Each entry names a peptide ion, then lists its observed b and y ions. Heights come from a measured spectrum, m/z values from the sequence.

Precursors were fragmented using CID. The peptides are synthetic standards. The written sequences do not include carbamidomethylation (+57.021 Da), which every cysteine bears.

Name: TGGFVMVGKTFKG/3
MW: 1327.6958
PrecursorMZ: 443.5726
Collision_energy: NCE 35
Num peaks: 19
159.08 12 b2
216.10 3 b3
319.19 3 y6++
351.20 3 y3
363.17 5 b4
368.72 4 y7++
434.24 21 y8++
452.25 3 y4
462.23 3 b5
483.78 27 y9++
557.31 21 y10++
563.29 3 b11++
580.35 2 y5
585.82 100 y11++
593.28 4 b6
614.33 56 y12++
637.37 8 y6
736.44 5 y7
867.48 3 y8

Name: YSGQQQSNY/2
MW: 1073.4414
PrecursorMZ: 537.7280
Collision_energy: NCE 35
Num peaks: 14
182.08 38 y1
251.10 6 b2
296.12 21 y2
383.16 76 y3
436.18 33 b4
511.21 69 y4
564.24 62 b5
639.27 28 y5
692.30 100 b6
767.33 1 y6
779.33 28 b7
824.35 2 y7
893.37 78 b8
911.39 2 y8

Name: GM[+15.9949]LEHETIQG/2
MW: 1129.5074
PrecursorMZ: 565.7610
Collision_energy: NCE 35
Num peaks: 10
204.10 8 y2
205.06 1 b2
317.18 2 y3
464.22 11 b8++
528.24 100 b9++
537.25 1 y9++
547.27 3 y5
814.34 7 b7
926.46 1 y8
927.42 34 b8

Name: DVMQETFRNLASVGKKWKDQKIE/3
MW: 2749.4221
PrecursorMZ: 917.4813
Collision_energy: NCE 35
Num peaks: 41
389.24 4 y3
517.30 13 y4
537.80 4 y8++
561.26 4 b9++
601.85 2 y9++
603.24 2 b5
617.80 7 b10++
630.36 4 y10++
632.33 7 y5
653.32 7 b11++
679.89 4 y11++
696.83 4 b12++
723.41 7 y12++
758.93 4 y13++
760.42 9 y6
774.88 4 b14++
815.47 7 y14++
851.36 4 b7
872.49 7 y15++
902.97 18 b16++
946.50 13 y7
996.01 11 b17++
1007.46 4 b8
1024.08 4 y17++
1060.06 27 b18++
1074.59 16 y8
1117.57 100 b19++
1121.50 9 b9
1139.12 4 y19++
1181.60 18 b20++
1202.69 9 y9
1234.59 4 b10
1245.65 11 b21++
1259.71 11 y10
1268.67 4 y21++
1305.63 9 b11
1392.66 4 b12
1445.81 2 y12
1491.73 11 b13
1548.75 4 b14
1676.84 2 b15

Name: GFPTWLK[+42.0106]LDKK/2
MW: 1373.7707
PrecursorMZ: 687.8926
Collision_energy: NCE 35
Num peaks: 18
275.21 8 y2
390.23 1 y3
486.80 2 y7++
503.32 2 y4
537.32 1 y8++
585.85 100 y9++
589.28 1 b5
659.38 3 y10++
673.42 6 y5
702.36 2 b6
786.51 8 y6
872.47 3 b7
972.59 8 y7
985.55 3 b8
1073.64 4 y8
1100.58 12 b9
1170.69 9 y9
1228.67 3 b10

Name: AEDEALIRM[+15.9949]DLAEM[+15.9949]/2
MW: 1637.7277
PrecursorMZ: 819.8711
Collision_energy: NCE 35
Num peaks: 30
295.10 15 y2
316.11 6 b3
366.13 28 y3
445.16 4 b4
479.22 9 y4
516.19 8 b5
562.28 2 y9++
580.77 4 b10++
594.24 8 y5
597.80 2 y10++
629.28 22 b6
637.31 8 b11++
662.32 12 y11++
672.83 16 b12++
719.83 8 y12++
737.35 77 b13++
741.28 19 y6
742.36 41 b7
784.35 7 y13++
897.38 100 y7
898.46 56 b8
1010.46 38 y8
1045.50 15 b9
1123.55 20 y9
1160.53 22 b10
1194.59 8 y10
1273.61 93 b11
1344.65 100 b12
1438.66 2 y12
1473.69 42 b13

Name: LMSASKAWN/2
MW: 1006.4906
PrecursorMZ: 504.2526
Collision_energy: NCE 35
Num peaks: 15
259.64 3 y4++
319.14 15 y2
332.16 27 b3
390.18 6 y3
403.20 39 b4
438.23 18 b8++
447.71 5 y8++
490.23 18 b5
518.27 18 y4
605.30 42 y5
618.33 8 b6
676.34 100 y6
689.37 29 b7
875.44 94 b8
894.41 3 y8

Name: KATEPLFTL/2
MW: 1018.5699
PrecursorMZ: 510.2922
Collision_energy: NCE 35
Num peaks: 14
200.14 1 b2
215.62 3 b4++
233.15 59 y2
301.19 3 b3
380.22 13 y3
394.22 4 b7++
430.23 47 b4
444.74 71 b8++
590.35 45 y5
640.37 22 b6
719.40 3 y6
787.43 100 b7
820.45 1 y7
888.48 55 b8

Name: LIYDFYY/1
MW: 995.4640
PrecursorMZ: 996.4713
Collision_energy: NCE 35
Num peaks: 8
345.14 3 y2
390.24 2 b3
492.21 3 y3
505.27 9 b4
607.24 8 y4
652.33 52 b5
770.30 26 y5
815.40 100 b6

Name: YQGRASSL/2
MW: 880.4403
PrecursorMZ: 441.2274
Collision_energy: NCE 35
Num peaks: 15
132.10 1 y1
219.13 10 y2
292.13 40 b2
332.16 13 b6++
349.15 2 b3
359.70 6 y7++
375.68 25 b7++
377.20 1 y4
505.25 3 b4
533.30 1 y5
576.29 2 b5
590.33 100 y6
663.32 11 b6
718.38 6 y7
750.35 6 b7

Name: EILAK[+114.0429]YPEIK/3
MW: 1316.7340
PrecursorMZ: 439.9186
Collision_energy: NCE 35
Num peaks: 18
147.11 4 y1
243.13 19 b2
243.65 13 y4++
260.20 9 y2
325.18 10 y5++
335.20 2 b5++
356.22 2 b3
389.24 7 y3
416.73 12 b6++
427.26 20 b4
446.25 16 y6++
481.77 11 y7++
486.29 100 y4
529.78 4 b8++
538.31 17 y8++
586.32 2 b9++
594.85 1 y9++
649.36 24 y5

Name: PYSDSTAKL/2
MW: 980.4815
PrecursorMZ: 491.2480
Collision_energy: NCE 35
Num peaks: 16
260.20 9 y2
261.12 24 b2
331.23 3 y3
348.16 6 b3
425.70 9 b8++
432.28 3 y4
442.72 1 y8++
463.18 21 b4
519.31 18 y5
550.21 2 b5
634.34 9 y6
651.26 2 b6
721.37 100 y7
722.30 46 b7
850.39 11 b8
884.44 22 y8

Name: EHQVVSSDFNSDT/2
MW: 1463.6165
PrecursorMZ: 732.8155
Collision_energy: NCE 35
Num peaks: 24
235.09 4 y2
267.11 6 b2
322.12 2 y3
384.19 6 b7++
395.17 4 b3
436.17 8 y4
441.70 4 b8++
494.24 18 b4
572.26 10 b10++
583.24 14 y5
593.30 82 b5
615.77 14 b11++
673.29 100 b12++
680.34 26 b6
698.26 16 y6
767.37 10 b7
785.29 14 y7
872.33 62 y8
882.40 16 b8
971.40 16 y9
1029.46 22 b9
1070.46 2 y10
1143.51 18 b10
1230.54 10 b11

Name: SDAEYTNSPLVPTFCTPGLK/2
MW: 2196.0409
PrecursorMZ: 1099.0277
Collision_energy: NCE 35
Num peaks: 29
414.27 4 y4
515.32 1 y5
566.21 2 b5
667.26 2 b6
675.35 3 y6
765.90 1 y14++
781.30 3 b7
816.43 3 y15++
822.42 3 y7
868.33 8 b8
897.96 2 y16++
923.47 1 y8
965.38 1 b9
998.00 3 y18++
1020.52 100 y9
1055.51 5 y19++
1078.47 4 b10
1119.59 8 y10
1177.54 33 b11
1232.67 2 y11
1274.59 1 b12
1329.72 22 y12
1375.64 1 b13
1416.76 5 y13
1522.71 1 b14
1530.80 2 y14
1631.85 2 y15
1682.74 2 b15
1783.78 2 b16